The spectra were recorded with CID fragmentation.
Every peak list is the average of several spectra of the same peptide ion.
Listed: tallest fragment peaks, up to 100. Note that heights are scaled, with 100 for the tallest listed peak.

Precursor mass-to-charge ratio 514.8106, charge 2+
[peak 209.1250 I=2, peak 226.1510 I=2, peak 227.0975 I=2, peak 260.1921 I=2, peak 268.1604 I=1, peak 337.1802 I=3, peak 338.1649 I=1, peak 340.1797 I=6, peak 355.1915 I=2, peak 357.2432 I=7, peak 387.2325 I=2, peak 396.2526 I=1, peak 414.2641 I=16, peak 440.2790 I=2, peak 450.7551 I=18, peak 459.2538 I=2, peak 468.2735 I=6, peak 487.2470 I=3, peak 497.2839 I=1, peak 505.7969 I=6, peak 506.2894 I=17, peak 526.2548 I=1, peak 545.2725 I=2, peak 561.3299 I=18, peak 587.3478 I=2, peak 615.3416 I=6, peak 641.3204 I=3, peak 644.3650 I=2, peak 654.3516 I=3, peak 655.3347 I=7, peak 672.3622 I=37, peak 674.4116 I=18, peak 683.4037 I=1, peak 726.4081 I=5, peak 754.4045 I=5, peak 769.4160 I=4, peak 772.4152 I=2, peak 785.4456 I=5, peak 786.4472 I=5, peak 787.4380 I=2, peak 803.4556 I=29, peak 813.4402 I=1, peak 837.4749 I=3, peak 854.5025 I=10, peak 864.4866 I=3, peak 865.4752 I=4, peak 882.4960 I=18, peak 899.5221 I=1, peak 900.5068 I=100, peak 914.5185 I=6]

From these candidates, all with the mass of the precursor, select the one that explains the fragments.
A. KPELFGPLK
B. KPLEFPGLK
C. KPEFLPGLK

Candidate A. Ion matches (b and y): 15 for A, 11 for B and 11 for C.

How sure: 99%
Ion assignments: b2-NH3 (209.1250); b2 (226.1510); internal PE (227.0975); y2 (260.1921); internal GPL (268.1604); b3-H2O (337.1802); b3-NH3 (338.1649); internal PEL (340.1797); b3 (355.1915); y3 (357.2432); y4-H2O (396.2526); y4 (414.2641); a4 (440.2790); y8^2 (450.7551); b4 (468.2735); internal PELF (487.2470); prec-H2O^2 (505.7969); prec-NH3^2 (506.2894); y5 (561.3299); a5 (587.3478); b5 (615.3416); internal PELFGP (641.3204); a6 (644.3650); b6-H2O (654.3516); b6-NH3 (655.3347); b6 (672.3622); y6 (674.4116); b7 (769.4160); y7-H2O (785.4456); y7 (803.4556); a8 (854.5025); b8-H2O (864.4866); b8-NH3 (865.4752); b8 (882.4960); y8 (900.5068)